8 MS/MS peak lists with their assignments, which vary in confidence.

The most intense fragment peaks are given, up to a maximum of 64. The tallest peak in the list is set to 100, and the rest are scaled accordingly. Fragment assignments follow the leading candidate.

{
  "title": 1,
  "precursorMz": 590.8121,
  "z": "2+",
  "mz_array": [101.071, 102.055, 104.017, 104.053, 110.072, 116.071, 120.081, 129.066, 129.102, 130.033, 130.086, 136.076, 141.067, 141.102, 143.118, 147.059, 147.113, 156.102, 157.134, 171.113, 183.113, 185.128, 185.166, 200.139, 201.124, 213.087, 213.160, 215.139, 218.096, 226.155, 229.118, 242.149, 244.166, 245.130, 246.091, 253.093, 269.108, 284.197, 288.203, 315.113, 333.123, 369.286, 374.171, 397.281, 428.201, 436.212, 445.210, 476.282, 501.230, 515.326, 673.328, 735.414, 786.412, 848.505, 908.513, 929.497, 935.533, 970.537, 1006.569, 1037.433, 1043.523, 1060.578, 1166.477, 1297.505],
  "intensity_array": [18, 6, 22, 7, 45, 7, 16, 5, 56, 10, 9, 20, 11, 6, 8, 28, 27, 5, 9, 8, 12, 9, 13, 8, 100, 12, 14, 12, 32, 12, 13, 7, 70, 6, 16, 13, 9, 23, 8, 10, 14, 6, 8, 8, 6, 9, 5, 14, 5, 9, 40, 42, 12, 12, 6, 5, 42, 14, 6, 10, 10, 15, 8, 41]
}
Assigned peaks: [(515.33, "y5"), (735.41, "y7 +GY"), (848.51, "y8 +L"), (935.53, "y9 +S"), (1006.57, "y10 +A"), (246.09, "b2 +C[+71.0371]A"), (333.12, "b3 +S"), (315.11, "b3-H2O"), (428.20, "b4-H2O"), (147.06, "a1"), (218.10, "a2"), (242.15, "internal GLA"), (284.20, "internal LAV"), (136.08, "imm. Y")]
Call: C[+71.0371]ASLGYGLAVR
Confidence in the match: 90%

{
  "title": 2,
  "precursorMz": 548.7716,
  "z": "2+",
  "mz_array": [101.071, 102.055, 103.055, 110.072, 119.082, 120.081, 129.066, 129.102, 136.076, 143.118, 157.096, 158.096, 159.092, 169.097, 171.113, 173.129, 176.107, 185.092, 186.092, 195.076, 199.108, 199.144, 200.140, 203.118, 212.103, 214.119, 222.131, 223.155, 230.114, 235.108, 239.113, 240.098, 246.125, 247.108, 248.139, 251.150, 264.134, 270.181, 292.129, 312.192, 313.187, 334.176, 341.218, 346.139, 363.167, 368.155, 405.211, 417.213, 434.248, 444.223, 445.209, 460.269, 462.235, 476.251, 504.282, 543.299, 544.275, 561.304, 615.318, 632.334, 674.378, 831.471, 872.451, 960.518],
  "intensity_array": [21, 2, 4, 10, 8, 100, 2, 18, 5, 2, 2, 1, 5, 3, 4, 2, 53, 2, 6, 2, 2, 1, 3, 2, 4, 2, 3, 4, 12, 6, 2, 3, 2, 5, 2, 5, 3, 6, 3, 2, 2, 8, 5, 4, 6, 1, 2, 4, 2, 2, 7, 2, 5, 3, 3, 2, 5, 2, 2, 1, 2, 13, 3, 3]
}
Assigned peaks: [(460.27, "y4"), (214.12, "b2 +VN"), (129.10, "y1-H2O"), (222.13, "y4-NH3²⁺"), (102.06, "imm. E"), (120.08, "imm. F")]
Call: VNEFM[Oxidation]AIEK
Confidence in the match: 85%

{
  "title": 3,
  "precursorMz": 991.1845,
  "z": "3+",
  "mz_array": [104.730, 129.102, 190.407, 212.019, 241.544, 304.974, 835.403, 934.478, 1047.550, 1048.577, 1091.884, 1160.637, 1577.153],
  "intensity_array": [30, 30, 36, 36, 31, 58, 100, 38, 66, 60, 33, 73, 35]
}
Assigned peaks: [(835.40, "y7"), (934.48, "y8 +V"), (1047.55, "y9 +L"), (1160.64, "y10 +L"), (129.10, "y1-H2O")]
Call: DKIQALDESVDELQQVLLVTSEELEK
Confidence in the match: 60%

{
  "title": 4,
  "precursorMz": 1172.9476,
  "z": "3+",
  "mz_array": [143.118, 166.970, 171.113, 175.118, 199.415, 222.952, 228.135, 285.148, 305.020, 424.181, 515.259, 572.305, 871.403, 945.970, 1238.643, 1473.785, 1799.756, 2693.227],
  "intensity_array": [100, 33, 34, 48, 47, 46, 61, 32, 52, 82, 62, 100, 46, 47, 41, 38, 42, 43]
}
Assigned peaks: [(175.12, "y1 +R"), (515.26, "y4 +PNE"), (1238.64, "y22²⁺"), (171.11, "b2 +GL"), (572.31, "b6"), (143.12, "a2"), (228.14, "internal NI")]
Call: GLSSNILNELMILTQPGFLQQYSGGALRPNER
Confidence in the match: 60%

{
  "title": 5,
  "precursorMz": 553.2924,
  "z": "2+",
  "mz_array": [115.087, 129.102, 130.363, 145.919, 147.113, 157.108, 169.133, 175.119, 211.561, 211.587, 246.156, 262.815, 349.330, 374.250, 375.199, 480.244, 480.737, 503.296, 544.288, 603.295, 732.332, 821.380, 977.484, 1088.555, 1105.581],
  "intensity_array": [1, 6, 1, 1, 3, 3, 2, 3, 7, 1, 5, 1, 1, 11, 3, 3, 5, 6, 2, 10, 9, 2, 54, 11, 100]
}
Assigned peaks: [(147.11, "y1 +K"), (374.25, "y3 +AR"), (503.30, "y4 +E"), (603.30, "b5"), (732.33, "b6 +E"), (480.24, "b8²⁺ +AR"), (129.10, "y1-H2O"), (544.29, "prec-H2O²⁺"), (1105.58, "prec")]
Call: RVTMDEARK
Confidence in the match: 90%

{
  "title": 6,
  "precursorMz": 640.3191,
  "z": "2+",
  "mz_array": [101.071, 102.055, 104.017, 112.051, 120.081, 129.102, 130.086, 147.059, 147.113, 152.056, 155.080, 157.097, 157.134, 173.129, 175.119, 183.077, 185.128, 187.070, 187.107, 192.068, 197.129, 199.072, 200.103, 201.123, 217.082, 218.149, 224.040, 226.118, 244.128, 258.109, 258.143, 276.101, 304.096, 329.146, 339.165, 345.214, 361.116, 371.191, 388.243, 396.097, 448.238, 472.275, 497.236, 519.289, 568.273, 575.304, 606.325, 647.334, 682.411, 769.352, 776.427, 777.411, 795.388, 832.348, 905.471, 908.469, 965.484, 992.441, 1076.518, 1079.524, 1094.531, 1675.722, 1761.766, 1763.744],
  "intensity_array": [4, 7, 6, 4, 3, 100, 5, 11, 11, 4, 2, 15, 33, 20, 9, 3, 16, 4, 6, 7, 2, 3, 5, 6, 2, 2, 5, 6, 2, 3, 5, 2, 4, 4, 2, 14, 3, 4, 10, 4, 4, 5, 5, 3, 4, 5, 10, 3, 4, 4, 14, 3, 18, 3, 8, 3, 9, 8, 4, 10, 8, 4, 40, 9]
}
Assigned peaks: [(175.12, "y1 +R"), (519.29, "y5"), (606.33, "y6 +S"), (776.43, "y8 +GL"), (905.47, "y9 +E"), (1079.52, "y10 +C[+71.0371]"), (201.12, "b2 +SI"), (173.13, "a2"), (102.06, "imm. E")]
Call: SIC[+71.0371]EGLSGISSR
Confidence in the match: 90%

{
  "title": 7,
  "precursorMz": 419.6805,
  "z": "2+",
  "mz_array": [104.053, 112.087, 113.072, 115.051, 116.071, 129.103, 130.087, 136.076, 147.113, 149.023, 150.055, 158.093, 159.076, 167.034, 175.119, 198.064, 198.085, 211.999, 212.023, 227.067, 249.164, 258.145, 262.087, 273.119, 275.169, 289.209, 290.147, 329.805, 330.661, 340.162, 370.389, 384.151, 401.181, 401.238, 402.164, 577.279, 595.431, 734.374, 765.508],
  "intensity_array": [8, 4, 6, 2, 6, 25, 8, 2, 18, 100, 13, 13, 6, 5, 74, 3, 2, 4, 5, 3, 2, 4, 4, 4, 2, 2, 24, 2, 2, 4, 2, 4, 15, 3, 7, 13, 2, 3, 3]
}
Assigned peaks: [(147.11, "y1 +K"), (275.17, "y2 +Q"), (577.28, "y5 +GNM"), (115.05, "b2 +GG"), (262.09, "b3 +M[Oxidation]"), (129.10, "y1-H2O"), (130.09, "y1-NH3"), (258.15, "y2-NH3"), (104.05, "imm. M")]
Call: GGM[Oxidation]GNMQK
Confidence in the match: 90%

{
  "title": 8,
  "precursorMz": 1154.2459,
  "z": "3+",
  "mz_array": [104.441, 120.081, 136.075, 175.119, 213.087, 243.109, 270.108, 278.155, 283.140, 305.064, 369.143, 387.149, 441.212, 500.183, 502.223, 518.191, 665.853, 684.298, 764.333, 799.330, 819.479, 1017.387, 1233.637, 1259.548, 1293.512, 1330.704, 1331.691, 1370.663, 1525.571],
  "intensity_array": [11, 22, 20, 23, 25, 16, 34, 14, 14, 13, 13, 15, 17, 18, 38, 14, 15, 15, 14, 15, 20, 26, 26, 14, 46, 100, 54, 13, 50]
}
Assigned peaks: [(175.12, "y1 +R"), (819.48, "y7"), (1233.64, "y11"), (1330.70, "y12 +P"), (665.85, "y12²⁺"), (502.22, "b5"), (270.11, "internal PGD"), (120.08, "imm. F")]
Call: TSNQAILLGTNHFWEGVDFPGDELTTVMIVR
Confidence in the match: 60%

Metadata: The analysed material came from Bacillus subtilis subsp. subtilis str. 168. Peptides were produced with trypsin as the protease. Run on Q Exactive.